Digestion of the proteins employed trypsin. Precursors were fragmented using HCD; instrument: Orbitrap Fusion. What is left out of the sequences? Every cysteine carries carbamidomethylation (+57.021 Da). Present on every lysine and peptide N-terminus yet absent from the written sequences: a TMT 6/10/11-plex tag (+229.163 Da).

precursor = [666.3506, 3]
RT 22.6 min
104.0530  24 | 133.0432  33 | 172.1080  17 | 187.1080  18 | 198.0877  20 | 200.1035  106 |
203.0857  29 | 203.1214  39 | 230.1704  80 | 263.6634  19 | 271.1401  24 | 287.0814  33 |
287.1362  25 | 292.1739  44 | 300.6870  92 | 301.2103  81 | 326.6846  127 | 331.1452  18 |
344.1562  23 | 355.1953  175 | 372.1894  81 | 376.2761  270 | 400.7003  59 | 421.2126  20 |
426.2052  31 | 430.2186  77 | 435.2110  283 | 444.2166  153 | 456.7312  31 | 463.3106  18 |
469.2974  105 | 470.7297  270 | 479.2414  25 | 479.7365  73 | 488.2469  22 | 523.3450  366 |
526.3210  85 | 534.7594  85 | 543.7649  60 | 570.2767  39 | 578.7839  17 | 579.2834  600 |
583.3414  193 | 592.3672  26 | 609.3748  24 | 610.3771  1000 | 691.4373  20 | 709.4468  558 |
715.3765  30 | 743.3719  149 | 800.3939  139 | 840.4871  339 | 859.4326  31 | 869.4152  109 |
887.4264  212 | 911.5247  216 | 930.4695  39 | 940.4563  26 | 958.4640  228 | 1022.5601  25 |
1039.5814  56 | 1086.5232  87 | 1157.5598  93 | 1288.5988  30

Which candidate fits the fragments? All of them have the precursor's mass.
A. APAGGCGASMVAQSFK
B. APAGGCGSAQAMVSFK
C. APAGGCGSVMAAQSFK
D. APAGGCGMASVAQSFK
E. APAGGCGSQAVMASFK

Option B: APAGGCGSAQAMVSFK. Ion types: b and y; matched: 11 for A, 18 for B, 10 for C, 9 for D and 12 for E.

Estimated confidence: 99%
Marked peaks:
104.0530: M immonium
133.0432: C(cam) immonium
172.1080: internal-AQ-CO
187.1080: internal-VS
200.1035: internal-AQ
203.0857: internal-AM
230.1704: intact tag
271.1401: internal-AQA
287.1362: internal-SAQ
301.2103: b1+
331.1452: internal-QAM
344.1562: internal-GSAQ
376.2761: y1+
469.2974: b3+
523.3450: y2+
526.3210: b4+
583.3414: b5+
592.3672: y3-H2O+
610.3771: y3+
691.4373: y4-H2O+
709.4468: y4+
715.3765: a6+
743.3719: b6+
800.3939: b7+
840.4871: y5+
859.4326: a8+
869.4152: b8-H2O+
887.4264: b8+
911.5247: y6+
930.4695: a9+
940.4563: b9-H2O+
958.4640: b9+
1022.5601: y7-NH3+
1039.5814: y7+
1086.5232: b10+
1157.5598: b11+
1288.5988: b12+